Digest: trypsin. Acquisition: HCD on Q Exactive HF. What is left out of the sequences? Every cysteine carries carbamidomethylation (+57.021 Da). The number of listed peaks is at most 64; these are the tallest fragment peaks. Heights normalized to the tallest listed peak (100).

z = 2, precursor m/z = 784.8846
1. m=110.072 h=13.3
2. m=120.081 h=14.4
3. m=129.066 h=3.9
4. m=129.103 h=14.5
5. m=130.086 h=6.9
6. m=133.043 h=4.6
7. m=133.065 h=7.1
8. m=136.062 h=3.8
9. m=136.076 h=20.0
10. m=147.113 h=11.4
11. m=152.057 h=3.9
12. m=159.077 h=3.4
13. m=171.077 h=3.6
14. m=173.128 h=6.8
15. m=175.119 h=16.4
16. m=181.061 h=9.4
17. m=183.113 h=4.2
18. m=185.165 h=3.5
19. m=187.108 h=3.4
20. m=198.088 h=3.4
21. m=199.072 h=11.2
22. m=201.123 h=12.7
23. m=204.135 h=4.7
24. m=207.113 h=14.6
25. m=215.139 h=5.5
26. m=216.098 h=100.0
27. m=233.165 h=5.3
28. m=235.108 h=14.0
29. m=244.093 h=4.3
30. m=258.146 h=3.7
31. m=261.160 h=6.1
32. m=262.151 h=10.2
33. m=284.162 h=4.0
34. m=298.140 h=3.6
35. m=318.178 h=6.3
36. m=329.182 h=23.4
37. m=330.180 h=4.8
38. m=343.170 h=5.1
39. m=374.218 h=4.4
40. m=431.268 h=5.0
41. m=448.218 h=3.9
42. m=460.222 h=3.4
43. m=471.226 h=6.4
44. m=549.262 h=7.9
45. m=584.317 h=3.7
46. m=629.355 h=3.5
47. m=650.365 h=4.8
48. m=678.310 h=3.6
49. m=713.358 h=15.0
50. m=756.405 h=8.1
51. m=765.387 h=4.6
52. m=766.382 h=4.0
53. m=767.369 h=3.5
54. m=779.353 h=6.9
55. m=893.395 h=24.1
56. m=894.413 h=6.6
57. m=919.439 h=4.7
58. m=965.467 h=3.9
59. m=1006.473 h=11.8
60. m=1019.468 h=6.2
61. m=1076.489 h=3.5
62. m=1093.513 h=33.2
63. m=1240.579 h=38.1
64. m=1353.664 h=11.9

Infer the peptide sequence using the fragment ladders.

Precursor m/z 784.8846 at 2+ works out to 1567.755 Da neutral mass.

In the y series, reading runs from the C-terminus and begins at water plus a proton (19.018):
y1 175.119: +156.101 = R
y2 262.151: +87.032 = S
y(n) 448.218: +186.067 = a gap that could be W, or A + D, or E + G
y(n) 549.262: +101.044 = T
y(n) 678.310: +129.048 = E
y(n) 779.353: +101.043 = T
y(n) 893.395: +114.042 = N
y(n) 1006.473: +113.078 = L/I
y(n) 1093.513: +87.040 = S
y(n) 1240.579: +147.066 = F
y(n) 1353.664: +113.085 = L/I
Between the last y ion and the whole peptide (MH+): 215.10 = a gap that could be N + T, or Q + S

b series, N-terminal end first, starting from the mass of a proton (1.007):
b2 216.098: +215.091 = a gap that could be N + T, or Q + S
b3 329.182: +113.084 = L/I

Reading, N- to C-terminus: [215.091 Da]LFSLNTET[186.067 Da]SR (unresolved stretches are given as masses). L stands for leucine or isoleucine, which have the same mass.

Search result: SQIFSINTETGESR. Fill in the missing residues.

215.091 Da is SQ, whose residues add up to 215.091.
186.067 Da is GE, whose residues add up to 186.064.
Calculated mass 1567.748 Da; observed 1567.755 Da.

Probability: 99%
Explained peaks: 120.081 (immonium F), 159.077 (int. TG), 173.128 (int. SI-CO), 175.119 (y1), 183.113 (int. SI-H2O), 198.088 (b2-H2O), 199.072 (b2-NH3), 201.123 (int. SI), 207.113 (int. FS-CO), 216.098 (b2), 233.165 (int. IF-CO), 235.108 (int. FS), 261.160 (int. IF), 262.151 (y2), 329.182 (b3), 448.218 (y4), 549.262 (y5), 678.310 (y6), 779.353 (y7), 893.395 (y8), 1006.473 (y9), 1076.489 (y10-NH3), 1093.513 (y10), 1240.579 (y11), 1353.664 (y12)